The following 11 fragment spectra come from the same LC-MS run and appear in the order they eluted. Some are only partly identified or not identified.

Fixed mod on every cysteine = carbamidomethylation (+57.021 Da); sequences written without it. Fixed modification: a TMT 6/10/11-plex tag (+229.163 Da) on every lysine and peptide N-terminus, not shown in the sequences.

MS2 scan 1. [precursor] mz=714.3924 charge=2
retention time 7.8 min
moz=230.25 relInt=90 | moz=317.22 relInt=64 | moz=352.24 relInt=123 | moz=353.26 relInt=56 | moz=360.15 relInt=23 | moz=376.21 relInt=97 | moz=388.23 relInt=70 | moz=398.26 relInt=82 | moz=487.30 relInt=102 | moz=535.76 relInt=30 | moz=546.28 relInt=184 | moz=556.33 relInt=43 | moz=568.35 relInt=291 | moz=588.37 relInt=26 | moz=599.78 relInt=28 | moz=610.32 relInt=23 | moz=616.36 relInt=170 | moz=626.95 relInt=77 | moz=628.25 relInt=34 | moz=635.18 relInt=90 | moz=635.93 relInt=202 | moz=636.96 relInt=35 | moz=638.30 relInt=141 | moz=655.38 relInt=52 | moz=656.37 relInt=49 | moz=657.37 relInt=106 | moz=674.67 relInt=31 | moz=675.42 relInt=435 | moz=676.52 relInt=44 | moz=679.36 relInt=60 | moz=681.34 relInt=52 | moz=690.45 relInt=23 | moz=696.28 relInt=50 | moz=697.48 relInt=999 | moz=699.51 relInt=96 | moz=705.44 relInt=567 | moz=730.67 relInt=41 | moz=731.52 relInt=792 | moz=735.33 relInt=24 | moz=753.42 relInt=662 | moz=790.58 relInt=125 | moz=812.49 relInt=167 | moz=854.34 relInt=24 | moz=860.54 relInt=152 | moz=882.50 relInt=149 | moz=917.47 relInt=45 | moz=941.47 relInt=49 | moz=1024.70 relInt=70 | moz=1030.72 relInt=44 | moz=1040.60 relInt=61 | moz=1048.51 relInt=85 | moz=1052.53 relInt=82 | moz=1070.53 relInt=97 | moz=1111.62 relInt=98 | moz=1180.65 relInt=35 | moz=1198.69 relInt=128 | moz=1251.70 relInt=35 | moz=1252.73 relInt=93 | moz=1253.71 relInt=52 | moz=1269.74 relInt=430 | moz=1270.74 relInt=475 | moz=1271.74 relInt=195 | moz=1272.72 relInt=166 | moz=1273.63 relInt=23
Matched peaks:
317.22: b1
376.21: y1
388.23: b2
487.30: b3
546.28: y3
556.33: y8++
588.37: a4
616.36: b4
679.36: y4-H2O
697.48: y4
705.44: parent-H2O++
731.52: b5
812.49: y5
882.50: b6
941.47: y6
1040.60: y7
1052.53: b8
1111.62: y8
Hits:
* SAVEDEGLK + a sodium ion in place of a proton (+21.982 Da) (site open)	90%

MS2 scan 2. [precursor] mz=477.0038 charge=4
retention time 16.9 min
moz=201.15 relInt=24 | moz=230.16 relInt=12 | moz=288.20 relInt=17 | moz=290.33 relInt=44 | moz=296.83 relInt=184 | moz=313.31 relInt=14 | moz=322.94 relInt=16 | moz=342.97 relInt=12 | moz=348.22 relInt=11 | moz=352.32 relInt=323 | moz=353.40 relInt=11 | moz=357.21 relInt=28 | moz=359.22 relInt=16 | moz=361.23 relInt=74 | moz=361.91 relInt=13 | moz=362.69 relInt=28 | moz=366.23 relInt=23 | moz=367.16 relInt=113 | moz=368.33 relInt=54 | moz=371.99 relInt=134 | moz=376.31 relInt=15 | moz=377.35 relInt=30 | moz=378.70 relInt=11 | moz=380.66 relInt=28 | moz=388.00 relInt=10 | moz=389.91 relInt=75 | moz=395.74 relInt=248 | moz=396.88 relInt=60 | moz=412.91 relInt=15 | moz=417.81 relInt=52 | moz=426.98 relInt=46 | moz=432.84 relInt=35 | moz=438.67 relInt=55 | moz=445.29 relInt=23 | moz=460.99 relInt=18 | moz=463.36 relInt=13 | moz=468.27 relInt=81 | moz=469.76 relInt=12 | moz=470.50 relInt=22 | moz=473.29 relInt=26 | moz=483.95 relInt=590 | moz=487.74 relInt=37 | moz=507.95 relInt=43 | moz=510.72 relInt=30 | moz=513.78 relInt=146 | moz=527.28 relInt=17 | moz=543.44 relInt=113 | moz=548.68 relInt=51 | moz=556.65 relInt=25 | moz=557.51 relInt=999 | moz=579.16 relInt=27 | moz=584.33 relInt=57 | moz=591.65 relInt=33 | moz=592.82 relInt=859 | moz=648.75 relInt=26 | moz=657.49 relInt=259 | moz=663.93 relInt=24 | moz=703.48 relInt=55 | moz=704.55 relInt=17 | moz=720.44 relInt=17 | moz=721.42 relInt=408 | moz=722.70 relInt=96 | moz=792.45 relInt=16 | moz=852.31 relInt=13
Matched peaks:
296.83: y3++
367.16: b1
426.98: b6++
445.29: y2
470.50: y6++
483.95: b7++
557.51: b8++
592.82: b9++
657.49: b10++
663.93: y10++
703.48: y4-H2O
704.55: y4-H2O iso1
721.42: y4
Hits:
* HPDSSVNFAEFS[-18.0106]K	75%
* HPDSSVNFAE[-18.0106]FSK	10%
Positional isomers that this scan does not fully resolve.

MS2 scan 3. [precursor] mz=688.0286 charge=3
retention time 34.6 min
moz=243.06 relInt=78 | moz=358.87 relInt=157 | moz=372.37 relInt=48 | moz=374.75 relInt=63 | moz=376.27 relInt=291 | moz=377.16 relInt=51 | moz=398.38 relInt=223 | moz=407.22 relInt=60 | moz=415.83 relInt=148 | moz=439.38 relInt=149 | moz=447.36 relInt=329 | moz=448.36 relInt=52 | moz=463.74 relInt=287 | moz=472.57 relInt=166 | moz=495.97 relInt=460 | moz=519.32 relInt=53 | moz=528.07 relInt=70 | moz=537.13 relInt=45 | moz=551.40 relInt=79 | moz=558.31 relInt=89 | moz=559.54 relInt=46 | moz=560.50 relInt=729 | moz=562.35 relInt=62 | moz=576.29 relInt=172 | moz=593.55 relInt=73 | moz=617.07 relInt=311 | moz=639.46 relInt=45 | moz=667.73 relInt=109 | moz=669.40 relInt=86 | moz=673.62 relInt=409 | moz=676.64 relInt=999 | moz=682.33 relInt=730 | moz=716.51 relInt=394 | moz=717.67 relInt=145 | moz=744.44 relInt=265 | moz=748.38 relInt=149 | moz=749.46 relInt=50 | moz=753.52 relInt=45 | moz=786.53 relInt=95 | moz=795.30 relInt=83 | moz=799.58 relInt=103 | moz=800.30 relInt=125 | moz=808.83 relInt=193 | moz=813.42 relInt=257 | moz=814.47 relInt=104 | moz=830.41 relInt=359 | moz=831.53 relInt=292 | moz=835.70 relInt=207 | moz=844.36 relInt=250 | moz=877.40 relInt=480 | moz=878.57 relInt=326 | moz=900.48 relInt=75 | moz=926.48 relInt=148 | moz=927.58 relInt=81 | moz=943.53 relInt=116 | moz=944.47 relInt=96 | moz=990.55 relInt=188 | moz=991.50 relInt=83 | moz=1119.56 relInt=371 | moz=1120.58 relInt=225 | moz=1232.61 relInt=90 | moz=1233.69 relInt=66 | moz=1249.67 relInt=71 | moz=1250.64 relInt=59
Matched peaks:
358.87: y5++
374.75: b5++
376.27: y1
377.16: y1 iso1
415.83: y6++
439.38: b6++
447.36: y2
463.74: y7-NH3++ or y7-H2O++
472.57: y7++
495.97: b7++
537.13: y8++
551.40: b8-H2O++
558.31: y3-H2O
560.50: b8++
562.35: b4
576.29: y3
593.55: y9++
617.07: b9++
673.62: b10++
682.33: parent-H2O+++
716.51: y5
717.67: y5 iso1
748.38: b5
749.46: b5 iso1
799.58: b13-H2O++ or y13-NH3++
808.83: b13++
813.42: y6-NH3
814.47: y6-NH3 iso1
830.41: y6
844.36: b14++
877.40: b6
878.57: b6 iso1
926.48: y7-NH3
927.58: y7-NH3 iso1
943.53: y7
990.55: b7
991.50: b7 iso1
1119.56: b8
1120.58: b8 iso1
1232.61: b9
1233.69: b9 iso1
Hits:
* MSGGWELELNGT[-18.0106]EAK	85%
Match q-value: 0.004

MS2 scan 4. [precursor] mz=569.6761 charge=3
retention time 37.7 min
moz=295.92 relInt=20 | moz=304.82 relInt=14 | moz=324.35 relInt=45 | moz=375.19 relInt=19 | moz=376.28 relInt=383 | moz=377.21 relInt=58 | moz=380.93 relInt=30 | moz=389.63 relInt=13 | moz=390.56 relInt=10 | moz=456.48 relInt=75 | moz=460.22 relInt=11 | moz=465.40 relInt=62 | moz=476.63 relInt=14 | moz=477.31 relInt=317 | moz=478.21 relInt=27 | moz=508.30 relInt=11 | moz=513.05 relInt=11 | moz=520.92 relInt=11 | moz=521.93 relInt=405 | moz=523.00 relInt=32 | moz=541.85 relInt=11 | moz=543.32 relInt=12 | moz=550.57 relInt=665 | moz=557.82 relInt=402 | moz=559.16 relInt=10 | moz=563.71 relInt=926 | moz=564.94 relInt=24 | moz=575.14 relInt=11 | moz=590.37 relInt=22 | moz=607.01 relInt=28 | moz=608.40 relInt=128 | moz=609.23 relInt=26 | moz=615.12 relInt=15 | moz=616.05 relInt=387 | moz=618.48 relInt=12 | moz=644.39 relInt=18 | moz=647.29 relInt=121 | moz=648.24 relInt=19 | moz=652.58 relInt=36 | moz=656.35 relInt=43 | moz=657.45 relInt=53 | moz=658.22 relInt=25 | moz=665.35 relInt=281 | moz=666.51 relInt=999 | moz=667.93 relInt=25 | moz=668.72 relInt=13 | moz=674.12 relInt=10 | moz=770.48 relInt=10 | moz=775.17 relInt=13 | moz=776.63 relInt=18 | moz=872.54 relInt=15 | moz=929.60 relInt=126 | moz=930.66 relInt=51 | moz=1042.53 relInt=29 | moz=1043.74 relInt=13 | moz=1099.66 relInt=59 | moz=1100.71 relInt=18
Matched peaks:
376.28: y1
377.21: y1 iso1
456.48: b7-H2O++
465.40: b7++
477.31: y2
478.21: y2 iso1
521.93: b8++
550.57: b9++
563.71: parent-H2O+++
590.37: y3-H2O
607.01: b10-H2O++
608.40: y3
609.23: y3 iso1
616.05: b10++
647.29: y4-H2O
648.24: y4-H2O iso1
656.35: b4
657.45: b11-H2O++
665.35: y4
666.51: b11++
872.54: b6
929.60: b7
930.66: b7 iso1
1042.53: b8
1099.66: b9
1100.71: b9 iso1
Hits:
* LTIVDTGIGMTK	50%
* LTLVDTGIGMTK	50%
Mass alone cannot separate the I and L versions.

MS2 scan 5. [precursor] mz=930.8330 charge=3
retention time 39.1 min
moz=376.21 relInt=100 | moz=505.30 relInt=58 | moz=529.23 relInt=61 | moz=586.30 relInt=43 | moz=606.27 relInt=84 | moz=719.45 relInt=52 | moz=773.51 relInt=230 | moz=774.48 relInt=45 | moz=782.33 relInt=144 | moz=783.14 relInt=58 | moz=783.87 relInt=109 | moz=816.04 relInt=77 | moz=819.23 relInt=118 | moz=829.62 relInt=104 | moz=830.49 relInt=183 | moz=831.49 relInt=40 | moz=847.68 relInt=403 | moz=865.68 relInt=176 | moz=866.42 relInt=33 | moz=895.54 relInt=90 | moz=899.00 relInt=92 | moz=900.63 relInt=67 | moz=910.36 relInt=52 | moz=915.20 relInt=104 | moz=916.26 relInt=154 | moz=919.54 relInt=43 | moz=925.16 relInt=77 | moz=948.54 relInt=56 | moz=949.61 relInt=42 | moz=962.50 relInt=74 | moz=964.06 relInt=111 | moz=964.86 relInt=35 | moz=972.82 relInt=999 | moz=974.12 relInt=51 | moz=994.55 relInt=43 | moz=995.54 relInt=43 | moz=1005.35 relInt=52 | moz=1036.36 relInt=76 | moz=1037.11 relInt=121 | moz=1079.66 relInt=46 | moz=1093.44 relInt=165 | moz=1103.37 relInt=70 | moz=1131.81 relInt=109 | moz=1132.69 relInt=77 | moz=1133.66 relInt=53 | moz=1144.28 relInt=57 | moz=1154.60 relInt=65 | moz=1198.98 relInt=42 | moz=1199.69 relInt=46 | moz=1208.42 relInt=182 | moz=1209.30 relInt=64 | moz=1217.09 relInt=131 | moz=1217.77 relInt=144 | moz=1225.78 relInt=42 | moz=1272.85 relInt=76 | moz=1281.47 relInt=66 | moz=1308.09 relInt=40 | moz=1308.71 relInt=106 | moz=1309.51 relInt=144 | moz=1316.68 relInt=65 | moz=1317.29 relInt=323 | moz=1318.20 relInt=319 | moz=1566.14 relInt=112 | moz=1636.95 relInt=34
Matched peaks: none
Hits: not identified

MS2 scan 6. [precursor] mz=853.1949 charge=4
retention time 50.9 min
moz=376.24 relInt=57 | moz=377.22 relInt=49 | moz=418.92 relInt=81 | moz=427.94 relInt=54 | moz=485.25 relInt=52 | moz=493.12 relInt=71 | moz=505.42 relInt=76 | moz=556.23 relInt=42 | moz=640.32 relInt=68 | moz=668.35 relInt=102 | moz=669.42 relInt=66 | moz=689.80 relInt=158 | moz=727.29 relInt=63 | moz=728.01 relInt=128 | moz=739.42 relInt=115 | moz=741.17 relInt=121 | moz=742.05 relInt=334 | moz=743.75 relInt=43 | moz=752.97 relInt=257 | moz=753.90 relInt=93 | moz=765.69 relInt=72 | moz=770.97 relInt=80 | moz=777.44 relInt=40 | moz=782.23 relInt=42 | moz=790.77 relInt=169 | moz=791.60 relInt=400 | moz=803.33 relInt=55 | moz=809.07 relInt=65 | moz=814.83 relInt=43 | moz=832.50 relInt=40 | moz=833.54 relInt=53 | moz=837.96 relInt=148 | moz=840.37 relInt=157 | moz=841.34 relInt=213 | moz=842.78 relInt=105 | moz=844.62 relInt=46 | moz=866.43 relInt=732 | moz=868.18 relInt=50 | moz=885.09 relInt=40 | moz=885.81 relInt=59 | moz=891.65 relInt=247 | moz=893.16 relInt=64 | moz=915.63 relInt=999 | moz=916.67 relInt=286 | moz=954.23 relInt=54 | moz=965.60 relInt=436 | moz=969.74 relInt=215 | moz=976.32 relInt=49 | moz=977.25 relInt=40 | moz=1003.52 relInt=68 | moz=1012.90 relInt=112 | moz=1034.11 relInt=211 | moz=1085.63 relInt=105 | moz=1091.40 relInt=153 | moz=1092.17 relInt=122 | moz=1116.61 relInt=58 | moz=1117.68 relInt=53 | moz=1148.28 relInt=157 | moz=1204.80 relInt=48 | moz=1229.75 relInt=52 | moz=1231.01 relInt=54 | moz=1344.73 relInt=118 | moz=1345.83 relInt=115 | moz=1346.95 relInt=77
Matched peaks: none
Hits: no reliable match

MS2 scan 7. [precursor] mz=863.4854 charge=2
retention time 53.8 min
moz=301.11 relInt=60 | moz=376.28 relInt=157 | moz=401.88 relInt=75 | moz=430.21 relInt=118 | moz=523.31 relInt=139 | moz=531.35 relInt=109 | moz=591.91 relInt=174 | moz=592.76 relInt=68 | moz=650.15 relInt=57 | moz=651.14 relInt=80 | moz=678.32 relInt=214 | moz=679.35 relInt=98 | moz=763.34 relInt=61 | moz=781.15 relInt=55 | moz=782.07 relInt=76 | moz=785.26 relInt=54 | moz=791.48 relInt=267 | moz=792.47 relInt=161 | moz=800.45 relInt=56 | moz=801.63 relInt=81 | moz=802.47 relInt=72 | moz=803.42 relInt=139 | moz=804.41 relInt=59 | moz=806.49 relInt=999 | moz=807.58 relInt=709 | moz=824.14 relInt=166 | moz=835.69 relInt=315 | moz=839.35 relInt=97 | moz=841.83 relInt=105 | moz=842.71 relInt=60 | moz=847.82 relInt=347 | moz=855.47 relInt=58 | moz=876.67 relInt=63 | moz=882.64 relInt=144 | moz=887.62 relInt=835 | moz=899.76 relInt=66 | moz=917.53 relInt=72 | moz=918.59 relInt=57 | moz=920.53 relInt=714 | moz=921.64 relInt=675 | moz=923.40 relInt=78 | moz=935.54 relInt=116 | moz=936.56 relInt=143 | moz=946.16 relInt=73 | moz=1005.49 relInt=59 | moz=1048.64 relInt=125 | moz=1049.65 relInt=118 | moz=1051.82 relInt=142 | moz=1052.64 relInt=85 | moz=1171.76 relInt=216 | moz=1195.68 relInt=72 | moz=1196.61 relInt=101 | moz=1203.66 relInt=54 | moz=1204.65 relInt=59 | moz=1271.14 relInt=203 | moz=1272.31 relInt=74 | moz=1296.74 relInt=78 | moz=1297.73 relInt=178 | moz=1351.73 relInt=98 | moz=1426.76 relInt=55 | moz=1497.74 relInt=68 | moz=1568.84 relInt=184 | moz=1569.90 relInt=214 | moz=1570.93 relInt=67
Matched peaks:
301.11: b1
376.28: y1
430.21: b2
523.31: y2
531.35: b3
678.32: b4
679.35: b4 iso1
791.48: b5
792.47: b5 iso1
806.49: y4
917.53: y5-H2O
920.53: b6
935.54: y5
1048.64: y6
1195.68: y7
1203.66: b8
1296.74: y8
Hits:
* AETFLEPWFK	99%
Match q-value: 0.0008; Termini: one end was not made by the enzyme

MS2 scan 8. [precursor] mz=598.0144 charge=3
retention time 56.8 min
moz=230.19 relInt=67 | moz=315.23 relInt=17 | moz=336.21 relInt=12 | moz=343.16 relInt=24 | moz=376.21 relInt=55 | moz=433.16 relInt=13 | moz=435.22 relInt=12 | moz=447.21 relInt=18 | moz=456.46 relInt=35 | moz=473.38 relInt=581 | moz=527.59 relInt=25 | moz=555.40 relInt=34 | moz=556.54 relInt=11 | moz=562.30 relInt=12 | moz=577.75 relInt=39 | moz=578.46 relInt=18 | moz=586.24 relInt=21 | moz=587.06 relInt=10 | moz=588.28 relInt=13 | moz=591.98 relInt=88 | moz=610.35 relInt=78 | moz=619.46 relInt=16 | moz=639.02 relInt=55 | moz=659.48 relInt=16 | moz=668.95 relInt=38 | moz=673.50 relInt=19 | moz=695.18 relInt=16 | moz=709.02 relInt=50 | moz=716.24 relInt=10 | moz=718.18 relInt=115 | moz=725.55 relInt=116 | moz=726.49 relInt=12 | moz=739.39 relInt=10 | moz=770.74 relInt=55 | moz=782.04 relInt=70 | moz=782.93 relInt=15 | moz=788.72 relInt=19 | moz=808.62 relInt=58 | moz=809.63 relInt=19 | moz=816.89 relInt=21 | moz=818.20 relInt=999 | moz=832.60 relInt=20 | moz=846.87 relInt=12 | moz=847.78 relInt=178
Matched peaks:
343.16: b1
376.21: y1
456.46: b2
473.38: y6++
555.40: b3
556.54: b3 iso1
591.98: b8++
610.35: y3
668.95: y9++
709.02: b10++
718.18: b4
725.55: y10++
847.78: b5
Hits:
* LLVYEALEYAK + a sodium ion in place of a proton (+21.982 Da) (site open)	90%

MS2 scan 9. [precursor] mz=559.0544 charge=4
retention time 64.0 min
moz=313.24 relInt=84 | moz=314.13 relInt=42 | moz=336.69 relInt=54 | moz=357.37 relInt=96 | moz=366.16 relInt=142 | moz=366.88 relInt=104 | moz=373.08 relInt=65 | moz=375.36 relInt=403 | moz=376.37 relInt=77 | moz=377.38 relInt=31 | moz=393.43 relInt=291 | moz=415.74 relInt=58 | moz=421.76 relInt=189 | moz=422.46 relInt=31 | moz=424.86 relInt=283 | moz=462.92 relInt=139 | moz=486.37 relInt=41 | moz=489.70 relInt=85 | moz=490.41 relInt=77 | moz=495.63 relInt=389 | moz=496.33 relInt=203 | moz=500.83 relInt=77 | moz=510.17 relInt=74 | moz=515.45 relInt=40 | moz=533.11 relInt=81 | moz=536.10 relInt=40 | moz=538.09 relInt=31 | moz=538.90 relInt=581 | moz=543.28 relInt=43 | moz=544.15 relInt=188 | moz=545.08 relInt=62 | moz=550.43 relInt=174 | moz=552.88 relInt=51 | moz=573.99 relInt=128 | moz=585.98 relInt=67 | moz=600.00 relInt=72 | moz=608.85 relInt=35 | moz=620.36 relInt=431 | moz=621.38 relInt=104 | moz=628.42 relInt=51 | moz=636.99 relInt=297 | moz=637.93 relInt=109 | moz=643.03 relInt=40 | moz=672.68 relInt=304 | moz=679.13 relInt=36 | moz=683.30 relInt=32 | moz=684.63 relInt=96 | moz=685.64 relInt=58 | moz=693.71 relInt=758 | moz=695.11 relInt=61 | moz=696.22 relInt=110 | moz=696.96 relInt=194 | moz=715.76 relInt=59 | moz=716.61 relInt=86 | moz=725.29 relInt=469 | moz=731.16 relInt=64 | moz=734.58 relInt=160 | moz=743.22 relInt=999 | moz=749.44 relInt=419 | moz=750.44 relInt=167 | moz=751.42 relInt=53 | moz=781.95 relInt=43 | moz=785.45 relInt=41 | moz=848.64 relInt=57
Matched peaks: none
Hits: unidentified

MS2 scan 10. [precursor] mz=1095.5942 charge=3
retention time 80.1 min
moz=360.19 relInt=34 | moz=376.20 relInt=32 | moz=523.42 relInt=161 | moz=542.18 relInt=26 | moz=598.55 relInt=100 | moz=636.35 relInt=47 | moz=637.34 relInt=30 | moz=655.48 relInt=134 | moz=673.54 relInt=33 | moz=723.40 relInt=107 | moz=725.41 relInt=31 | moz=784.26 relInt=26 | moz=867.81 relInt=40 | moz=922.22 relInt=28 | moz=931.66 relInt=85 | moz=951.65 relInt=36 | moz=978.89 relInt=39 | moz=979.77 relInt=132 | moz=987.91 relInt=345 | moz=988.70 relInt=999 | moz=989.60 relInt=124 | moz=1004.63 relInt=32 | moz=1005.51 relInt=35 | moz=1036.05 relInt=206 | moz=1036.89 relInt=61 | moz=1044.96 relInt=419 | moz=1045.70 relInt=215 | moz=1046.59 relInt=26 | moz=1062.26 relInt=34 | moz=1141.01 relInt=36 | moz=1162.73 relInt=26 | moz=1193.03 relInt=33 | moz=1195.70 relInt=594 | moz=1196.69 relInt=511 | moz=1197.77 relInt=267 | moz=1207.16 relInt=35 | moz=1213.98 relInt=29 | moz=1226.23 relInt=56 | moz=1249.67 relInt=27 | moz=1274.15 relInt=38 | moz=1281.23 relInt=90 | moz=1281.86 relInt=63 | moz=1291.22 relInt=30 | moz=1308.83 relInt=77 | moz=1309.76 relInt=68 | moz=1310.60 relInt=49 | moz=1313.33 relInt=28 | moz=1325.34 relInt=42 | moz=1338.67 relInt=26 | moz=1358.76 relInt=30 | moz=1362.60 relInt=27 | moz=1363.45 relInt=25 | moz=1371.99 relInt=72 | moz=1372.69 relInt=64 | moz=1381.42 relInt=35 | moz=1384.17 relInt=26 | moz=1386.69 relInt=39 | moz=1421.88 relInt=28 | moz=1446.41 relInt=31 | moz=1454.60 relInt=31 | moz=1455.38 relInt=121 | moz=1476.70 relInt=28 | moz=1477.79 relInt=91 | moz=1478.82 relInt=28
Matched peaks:
523.42: y2
598.55: y8++
723.40: y4
951.65: y6
979.77: b17-H2O++
988.70: b17++
1004.63: b8
1036.05: b18-H2O++
1044.96: b18++
1162.73: b10
1195.70: y8
1196.69: y8 iso1
1249.67: b11
1281.23: b22++
1291.22: y21++
1308.83: y9
1309.76: y9 iso1
1381.42: b24++
1421.88: y10
1477.79: b13
1478.82: b13 iso1
Hits:
* VSGTEGPFGTSN[+0.9840]IQEQLLPFDLSIFK via the M+1 peak	45%
* VSGTEGPFGTSNIQ[+0.9840]EQLLPFDLSIFK via the M+1 peak	25%
* VSGTEGPFGTSNIQEQLLPFDLSIFK via the M+2 peak	10%
* VSGTEGPFGTSNIQEQ[+0.9840]LLPFDLSIFK via the M+1 peak	10%
Deamidation and a 13C precursor both add about 1 Da.

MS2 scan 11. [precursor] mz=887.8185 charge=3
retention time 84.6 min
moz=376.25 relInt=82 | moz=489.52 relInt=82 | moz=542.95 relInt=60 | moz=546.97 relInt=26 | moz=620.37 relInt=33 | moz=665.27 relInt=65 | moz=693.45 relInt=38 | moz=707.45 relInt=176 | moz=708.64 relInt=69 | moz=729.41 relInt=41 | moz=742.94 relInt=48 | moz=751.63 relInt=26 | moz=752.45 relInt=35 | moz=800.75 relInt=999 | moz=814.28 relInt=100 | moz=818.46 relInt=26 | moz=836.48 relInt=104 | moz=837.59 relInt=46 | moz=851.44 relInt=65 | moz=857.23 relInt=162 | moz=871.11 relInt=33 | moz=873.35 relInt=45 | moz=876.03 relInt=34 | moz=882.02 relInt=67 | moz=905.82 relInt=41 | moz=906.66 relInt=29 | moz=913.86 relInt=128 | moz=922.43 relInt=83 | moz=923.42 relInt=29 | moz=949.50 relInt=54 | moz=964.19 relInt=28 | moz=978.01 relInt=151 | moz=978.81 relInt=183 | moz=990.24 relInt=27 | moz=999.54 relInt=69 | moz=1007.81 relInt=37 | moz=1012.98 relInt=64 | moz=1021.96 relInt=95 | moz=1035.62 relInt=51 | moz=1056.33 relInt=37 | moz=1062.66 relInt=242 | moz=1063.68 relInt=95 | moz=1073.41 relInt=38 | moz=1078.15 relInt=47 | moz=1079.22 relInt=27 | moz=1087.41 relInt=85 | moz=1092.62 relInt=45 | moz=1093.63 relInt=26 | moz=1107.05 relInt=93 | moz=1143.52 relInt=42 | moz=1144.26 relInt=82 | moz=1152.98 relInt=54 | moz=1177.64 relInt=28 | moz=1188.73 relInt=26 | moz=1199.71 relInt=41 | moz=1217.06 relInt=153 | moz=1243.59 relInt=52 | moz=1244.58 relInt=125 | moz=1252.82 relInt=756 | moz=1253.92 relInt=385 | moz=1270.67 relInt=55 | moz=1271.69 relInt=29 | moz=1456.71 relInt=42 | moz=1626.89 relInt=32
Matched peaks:
376.25: y1
489.52: y2
620.37: y3
665.27: b4
707.45: y4
708.64: y4 iso1
800.75: b13++
814.28: y13++
818.46: y5-H2O
836.48: y5
837.59: y5 iso1
851.44: b5
857.23: b14++
913.86: b15++
922.43: b6
923.42: b6 iso1
949.50: y6
978.01: b16++
1021.96: b17++
1035.62: b7
1062.66: y7
1063.68: y7 iso1
1078.15: b18-H2O++
1087.41: b18++
1092.62: b8
1093.63: b8 iso1
1107.05: y18++
1143.52: b19++
1177.64: a9
1199.71: y8
1270.67: y9
1271.69: y9 iso1
1456.71: y11
1626.89: y13
Hits:
* GYTNWAIGLSVADLIESMLK with a sodium ion in place of a proton (+21.982 Da) (unlocalised)	90%

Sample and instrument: organism=Homo sapiens. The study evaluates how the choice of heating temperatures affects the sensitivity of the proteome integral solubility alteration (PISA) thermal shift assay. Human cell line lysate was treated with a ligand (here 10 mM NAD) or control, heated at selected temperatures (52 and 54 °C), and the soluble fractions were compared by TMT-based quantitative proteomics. The sample: material: cell line lysate. Enzymatic digestion was performed using trypsin. Acquisition: CID on Orbitrap Fusion. Expect fragment mass errors of up to 0.5 m/z.